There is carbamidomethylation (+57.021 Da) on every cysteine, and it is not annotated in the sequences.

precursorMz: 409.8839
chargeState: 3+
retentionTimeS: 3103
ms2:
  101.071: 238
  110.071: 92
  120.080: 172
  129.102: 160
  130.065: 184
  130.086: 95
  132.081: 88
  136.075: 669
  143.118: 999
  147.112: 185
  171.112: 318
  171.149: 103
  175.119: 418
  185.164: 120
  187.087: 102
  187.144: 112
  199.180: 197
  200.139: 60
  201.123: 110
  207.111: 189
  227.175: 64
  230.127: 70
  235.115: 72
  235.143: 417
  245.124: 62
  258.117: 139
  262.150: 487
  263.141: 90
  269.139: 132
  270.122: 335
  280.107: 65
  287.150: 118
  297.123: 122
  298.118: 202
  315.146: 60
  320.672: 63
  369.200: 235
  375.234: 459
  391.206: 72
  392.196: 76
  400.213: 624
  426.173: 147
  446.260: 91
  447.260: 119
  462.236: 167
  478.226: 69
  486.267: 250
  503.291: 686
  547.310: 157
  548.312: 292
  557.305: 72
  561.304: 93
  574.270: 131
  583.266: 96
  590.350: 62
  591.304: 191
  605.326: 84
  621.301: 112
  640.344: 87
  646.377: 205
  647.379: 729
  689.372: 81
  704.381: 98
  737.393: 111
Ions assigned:
  110.071 H immonium
  129.102 y1-H2O
  130.086 y1-NH3
  136.075 Y immonium
  147.112 y1
  200.139 y2-H2O
  201.123 y2-NH3
  235.143 a2
  245.124 b2-H2O
  263.141 b2
  320.672 y6²⁺
  369.200 y7²⁺
  446.260 y4
  503.291 y5
  640.344 y6
  737.393 y7
Putative IDs: {"YVLDPHGEVAK": "99%"}
Formula: C56H86N14O17
Cleavages seen: 6 of 10
Precursor neutral mass: 1226.630 Da
Order taken from the database: Y1-V2, L3-D4, E8-A10

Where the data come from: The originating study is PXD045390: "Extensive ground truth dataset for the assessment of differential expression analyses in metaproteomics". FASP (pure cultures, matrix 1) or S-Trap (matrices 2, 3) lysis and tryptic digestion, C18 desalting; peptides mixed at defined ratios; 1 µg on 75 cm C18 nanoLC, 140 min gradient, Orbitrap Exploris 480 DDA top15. The proteins were cleaved with trypsin. Measured on Orbitrap Exploris 480 (HCD).